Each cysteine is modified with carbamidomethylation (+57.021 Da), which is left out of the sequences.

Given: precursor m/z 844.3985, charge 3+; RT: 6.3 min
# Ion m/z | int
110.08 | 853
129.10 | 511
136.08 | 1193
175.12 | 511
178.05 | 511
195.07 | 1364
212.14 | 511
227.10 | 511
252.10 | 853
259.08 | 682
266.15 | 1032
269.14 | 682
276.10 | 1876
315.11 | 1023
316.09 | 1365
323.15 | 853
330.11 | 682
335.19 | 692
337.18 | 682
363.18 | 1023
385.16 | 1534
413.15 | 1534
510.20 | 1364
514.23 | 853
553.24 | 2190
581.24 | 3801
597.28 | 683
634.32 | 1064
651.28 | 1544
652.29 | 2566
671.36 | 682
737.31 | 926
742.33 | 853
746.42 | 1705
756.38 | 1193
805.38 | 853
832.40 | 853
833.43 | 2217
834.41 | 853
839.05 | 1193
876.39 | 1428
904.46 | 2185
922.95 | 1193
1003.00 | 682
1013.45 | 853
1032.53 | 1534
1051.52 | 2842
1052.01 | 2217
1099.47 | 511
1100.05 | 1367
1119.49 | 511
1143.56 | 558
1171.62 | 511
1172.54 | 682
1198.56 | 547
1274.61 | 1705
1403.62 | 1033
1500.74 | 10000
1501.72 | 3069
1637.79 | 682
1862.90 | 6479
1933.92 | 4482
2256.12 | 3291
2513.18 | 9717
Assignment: QM[Oxidation]GPPAAPGAHPENQQAAQWTATR - firm, 99%
Calculated mass: 2530.1772 Da
Precursor error: -1.4 ppm
Share of listed intensity explained: 60%
Bond coverage: 14 of 23
Neutral mass: 2530.174 Da
Residues whose order the peaks leave open: Q1-M2, P8-A10, P12-E13, N14-Q15, A18-Q19, W20-T23
Identified fragments: 175.12 is y(1), 634.32 is y(5), 833.43 is y(7), 904.46 is y(8), 1032.53 is y(9), 1274.61 is y(11), 1500.74 is y(13), 1637.79 is y(14), 1862.90 is y(17), 1933.92 is y(18), 1003.00 is y(19)++, 1051.52 is y(20)++, 1100.05 is y(21)++, 2256.12 is y(22), 276.10 is b(2), 1143.56 is y(10)-NH3, 922.95 is y(17)-H2O++, 259.08 is b(2)-NH3, 315.11 is b(3)-H2O, 316.09 is b(3)-NH3, 413.15 is b(4)-NH3, 510.20 is b(5)-NH3, 581.24 is b(6)-NH3, 651.28 is b(7)-H2O, 652.29 is b(7)-NH3, 805.38 is b(9)-H2O, 876.39 is b(10)-H2O, 1013.45 is b(11)-H2O, 1119.49 is b(22)-H2O++, 227.10 is PE internal, 266.15 is PPA internal, 363.18 is PGAH internal

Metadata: Recorded for this sample: organism: Hordeum vulgare; strain: Golden Promise; material: embryo; extract: phosphopeptide enrichment (HAMMOC, titania). Enzyme: trypsin. MS used: TripleTOF 5600.